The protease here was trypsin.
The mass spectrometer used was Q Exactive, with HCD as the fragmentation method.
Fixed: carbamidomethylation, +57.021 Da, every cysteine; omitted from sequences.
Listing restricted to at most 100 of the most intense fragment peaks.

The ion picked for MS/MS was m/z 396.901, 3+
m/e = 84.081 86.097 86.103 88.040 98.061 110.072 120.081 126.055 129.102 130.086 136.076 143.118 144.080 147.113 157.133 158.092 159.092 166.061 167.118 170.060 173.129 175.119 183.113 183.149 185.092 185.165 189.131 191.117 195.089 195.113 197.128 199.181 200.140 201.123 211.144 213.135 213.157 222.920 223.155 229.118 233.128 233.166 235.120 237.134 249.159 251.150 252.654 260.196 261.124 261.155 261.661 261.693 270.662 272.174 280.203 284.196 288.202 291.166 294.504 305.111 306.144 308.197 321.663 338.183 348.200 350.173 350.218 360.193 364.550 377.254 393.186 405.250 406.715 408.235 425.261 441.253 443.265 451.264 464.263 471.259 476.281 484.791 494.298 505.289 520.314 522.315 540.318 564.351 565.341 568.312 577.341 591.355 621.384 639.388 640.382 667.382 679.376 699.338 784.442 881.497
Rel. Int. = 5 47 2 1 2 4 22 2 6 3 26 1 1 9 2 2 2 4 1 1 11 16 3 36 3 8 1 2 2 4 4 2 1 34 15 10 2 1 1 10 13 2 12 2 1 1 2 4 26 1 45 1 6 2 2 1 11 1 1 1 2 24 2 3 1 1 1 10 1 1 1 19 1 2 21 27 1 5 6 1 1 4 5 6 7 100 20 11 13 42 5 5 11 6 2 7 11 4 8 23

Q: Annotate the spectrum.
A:
175.119,y1+ +R
288.202,y2+ +I
425.261,y3+ +H
213.135,y3++
522.315,y4+ +P
261.661,y4++
621.384,y5+ +V
784.442,y6+ +Y
881.497,y7+ +P
441.253,y7++
294.504,y7+++
364.550,y9+++ +PL
195.113,b2+ +PP
308.197,b3+ +L
405.250,b4+ +P
568.312,b5+ +Y
667.382,b6+ +V
158.092,y1-NH3+
408.235,y3-NH3+
505.289,y4-NH3+
167.118,a2+
280.203,a3+
377.254,a4+
540.318,a5+
639.388,a6+
183.149,int. PL-CO
197.128,int. VP
211.144,int. PL
223.155,int. HI-CO
233.128,int. PY-CO
235.120,int. PH
251.150,int. HI
261.124,int. PY
348.200,int. PHI
360.193,int. PYV
471.259,int. PLPY
86.097,imm(L/I)
110.072,imm(H)
136.076,imm(Y)

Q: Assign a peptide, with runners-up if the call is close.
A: PPLPYVPHIR (firm, 99%)